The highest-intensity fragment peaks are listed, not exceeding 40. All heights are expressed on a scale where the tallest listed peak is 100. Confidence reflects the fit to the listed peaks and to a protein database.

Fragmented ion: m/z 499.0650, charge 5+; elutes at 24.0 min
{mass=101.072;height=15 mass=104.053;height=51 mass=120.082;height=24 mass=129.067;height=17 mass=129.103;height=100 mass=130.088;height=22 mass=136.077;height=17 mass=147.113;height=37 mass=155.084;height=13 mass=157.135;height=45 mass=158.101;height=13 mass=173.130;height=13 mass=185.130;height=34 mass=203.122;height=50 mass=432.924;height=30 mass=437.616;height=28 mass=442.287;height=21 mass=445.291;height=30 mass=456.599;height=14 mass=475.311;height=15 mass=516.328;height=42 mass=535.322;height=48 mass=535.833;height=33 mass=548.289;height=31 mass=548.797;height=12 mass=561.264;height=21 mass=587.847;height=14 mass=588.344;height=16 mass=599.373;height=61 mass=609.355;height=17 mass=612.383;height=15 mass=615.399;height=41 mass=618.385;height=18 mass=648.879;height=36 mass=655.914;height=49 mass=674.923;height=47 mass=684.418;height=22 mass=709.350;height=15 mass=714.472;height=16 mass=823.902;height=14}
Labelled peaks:
147.113	y1 +K
445.291	y4 +AAR
516.328	y5 +A
615.399	y6 +V
714.472	y7 +V
587.847	y11++
561.264	b10++
823.902	b15++
129.103	y1-H2O
130.088	y1-NH3
203.122	a2
104.053	imm M
588.344	y11++ iso1
Candidate: MVNIAM[Oxidation]HGHNPVLSEMVVAAARK
Confidence in the match: weak
Other candidates: M[Oxidation]VNIAMHGHNPVLSEMVVAAARK (very weak)
Species: Acididesulfobacillus acetoxydans

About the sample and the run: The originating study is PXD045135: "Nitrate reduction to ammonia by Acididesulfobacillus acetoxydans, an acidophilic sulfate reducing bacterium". The analysed material came from Acididesulfobacillus acetoxydans. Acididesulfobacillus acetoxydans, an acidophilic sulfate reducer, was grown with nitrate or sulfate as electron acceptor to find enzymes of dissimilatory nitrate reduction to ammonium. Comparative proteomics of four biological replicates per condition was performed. Experimental condition: strain: DSM 29876; material: cells; medium: anoxic basal medium with glycerol and yeast extract; time: mid-exponential phase; treatment: sulfate as electron acceptor (20 mM sulfate). enzyme=trypsin. Instrument: Orbitrap Exploris 480 (fragmentation by HCD).